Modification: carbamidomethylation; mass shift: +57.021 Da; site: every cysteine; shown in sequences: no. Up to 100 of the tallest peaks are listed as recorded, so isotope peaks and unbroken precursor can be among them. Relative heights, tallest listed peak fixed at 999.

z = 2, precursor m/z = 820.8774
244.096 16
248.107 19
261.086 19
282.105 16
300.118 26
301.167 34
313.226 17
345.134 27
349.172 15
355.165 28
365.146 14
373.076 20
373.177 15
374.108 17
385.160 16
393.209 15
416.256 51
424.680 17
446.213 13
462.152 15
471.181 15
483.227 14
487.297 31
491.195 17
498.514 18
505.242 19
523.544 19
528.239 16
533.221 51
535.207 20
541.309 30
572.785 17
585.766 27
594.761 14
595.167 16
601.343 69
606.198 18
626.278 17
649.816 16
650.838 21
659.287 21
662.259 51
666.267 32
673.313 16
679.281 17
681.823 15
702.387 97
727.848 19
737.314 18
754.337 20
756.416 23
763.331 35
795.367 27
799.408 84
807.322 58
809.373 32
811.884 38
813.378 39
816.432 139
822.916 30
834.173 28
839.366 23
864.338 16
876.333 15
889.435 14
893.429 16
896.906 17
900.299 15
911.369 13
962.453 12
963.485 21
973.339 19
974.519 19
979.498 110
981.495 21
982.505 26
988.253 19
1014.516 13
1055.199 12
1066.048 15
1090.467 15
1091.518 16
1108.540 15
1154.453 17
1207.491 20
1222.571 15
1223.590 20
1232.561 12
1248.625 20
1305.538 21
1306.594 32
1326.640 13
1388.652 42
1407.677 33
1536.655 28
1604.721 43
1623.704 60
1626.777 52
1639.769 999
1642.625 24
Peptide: ESTTDQYNTNALQR [firm]
Modifications: none
Precursor error: -2.2 ppm
Protein's organism: Homo sapiens
Neutral mass: 1639.740 Da
Residues whose order the peaks leave open: E1-T4, D5-Q6, L12-R14
Assigned peaks:
ion	m/z
y3 +LQR	416.256
y4 +A	487.297
y5 +N	601.343
y6 +T	702.387
y7 +N	816.432
y8 +Y	979.498
y10 +DQ	1222.571
b6	662.259
b10	1154.453
y7-NH3	799.408
y8-NH3	962.453
y11-NH3	1306.594
b3-H2O	300.118
b7-H2O	807.322
b11-H2O	1207.491
parent-H2O++	811.884

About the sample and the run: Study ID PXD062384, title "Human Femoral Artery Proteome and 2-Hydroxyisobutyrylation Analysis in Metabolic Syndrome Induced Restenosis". The sample under study is from Homo sapiens. Proteolysis: trypsin. The instrument in this experiment was timsTOF Pro. Peaks come from MaxQuant's processed lists, in which most multiply charged fragments are given as 1+.